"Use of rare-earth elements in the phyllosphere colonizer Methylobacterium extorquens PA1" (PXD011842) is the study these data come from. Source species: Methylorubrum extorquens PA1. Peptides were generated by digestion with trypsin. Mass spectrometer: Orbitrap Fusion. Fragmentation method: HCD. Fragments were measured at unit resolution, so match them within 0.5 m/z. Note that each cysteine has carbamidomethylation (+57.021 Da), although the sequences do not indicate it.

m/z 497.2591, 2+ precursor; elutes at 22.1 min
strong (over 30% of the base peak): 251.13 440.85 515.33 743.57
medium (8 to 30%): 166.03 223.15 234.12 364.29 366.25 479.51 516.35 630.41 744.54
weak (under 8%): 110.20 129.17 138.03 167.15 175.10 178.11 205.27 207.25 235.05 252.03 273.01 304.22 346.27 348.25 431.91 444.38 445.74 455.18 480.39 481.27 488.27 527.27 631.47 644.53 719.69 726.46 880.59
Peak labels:
175.10,y1
304.22,y2
515.33,y4
630.41,y5
743.57,y6
880.59,y7
440.85,y7²⁺
251.13,b2
364.29,b3
479.51,b4
431.91,y7-H2O²⁺
234.12,b2-NH3
223.15,a2
488.27,precursor-H2O²⁺
110.20,imm. H
480.39,b4 13C
516.35,y4 13C
631.47,y5 13C
744.54,y6 13C
Proposed peptides:
1. IHLDPNER (confidence 0.99)
PTMs: none
Monoisotopic mass: 992.5039 Da
Mass error: -0.3 ppm
Cleavages seen: 6 of 7
Protein: Large ribosomal subunit assembly factor BipA (typA, A0A1S1P7R4)
Position in protein: 589-596
Protein's organism: Methylorubrum extorquens
Precursor neutral mass: 992.504 Da